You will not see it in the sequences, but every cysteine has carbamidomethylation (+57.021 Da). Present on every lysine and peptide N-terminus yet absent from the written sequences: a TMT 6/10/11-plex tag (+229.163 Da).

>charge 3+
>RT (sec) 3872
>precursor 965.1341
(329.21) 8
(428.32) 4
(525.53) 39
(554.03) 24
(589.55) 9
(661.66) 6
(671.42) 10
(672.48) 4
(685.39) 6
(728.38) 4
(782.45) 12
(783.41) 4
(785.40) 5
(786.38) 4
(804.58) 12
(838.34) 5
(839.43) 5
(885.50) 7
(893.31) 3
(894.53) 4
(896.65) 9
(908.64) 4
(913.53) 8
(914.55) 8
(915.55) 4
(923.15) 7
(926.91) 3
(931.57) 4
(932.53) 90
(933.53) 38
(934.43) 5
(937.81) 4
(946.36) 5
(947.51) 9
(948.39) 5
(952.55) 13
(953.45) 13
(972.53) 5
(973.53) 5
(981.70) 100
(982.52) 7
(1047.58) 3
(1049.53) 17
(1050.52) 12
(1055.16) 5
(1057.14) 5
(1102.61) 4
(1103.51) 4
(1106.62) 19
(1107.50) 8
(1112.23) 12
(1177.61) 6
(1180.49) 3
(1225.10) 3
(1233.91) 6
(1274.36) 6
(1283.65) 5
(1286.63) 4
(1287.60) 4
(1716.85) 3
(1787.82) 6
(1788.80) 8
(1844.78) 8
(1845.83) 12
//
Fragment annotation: 329.21 y3 | 428.32 y4 | 525.53 y11++ | 554.03 y12++ | 589.55 y13++ | 671.42 b5 | 672.48 b5 M+1 | 685.39 y7 | 728.38 b6 | 782.45 y8 | 783.41 y8 M+1 | 785.40 b7 | 804.58 y18++ | 839.43 y9 | 885.50 b18-H2O++ | 894.53 b18++ | 896.65 y20++ | 914.55 b8-H2O | 915.55 b8-H2O M+1 | 923.15 b19++ | 932.53 b8 | 933.53 b8 M+1 | 952.55 y10 | 972.53 y22-H2O++ | 981.70 y22++ | 1047.58 b22-H2O++ | 1049.53 y11 | 1050.52 y11 M+1 | 1055.16 y23++ | 1102.61 b10 | 1103.51 b10 M+1 | 1106.62 y12 | 1107.50 y12 M+1 | 1112.23 y25++ | 1177.61 y13 | 1274.36 b27-H2O++ | 1286.63 b12 | 1287.60 b12 M+1 | 1716.85 b17 | 1787.82 b18 | 1844.78 b19 | 1845.83 b19 M+1
Suggested sequence: GTP[+15.9949]GIGGFP[+15.9949]GPSGNDGSAGPP[+15.9949]GPP[+15.9949]GSVGPR (leaning)
Measured neutral mass: 2892.380 Da

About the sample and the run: In terms of species, the sample is from Homo sapiens. Experimental condition: fraction: 17. Cleaved with trypsin. The fragmentation method was CID, and the measurements were made on Orbitrap Fusion Lumos. Fragment masses are of low resolution, good to about 0.5 m/z.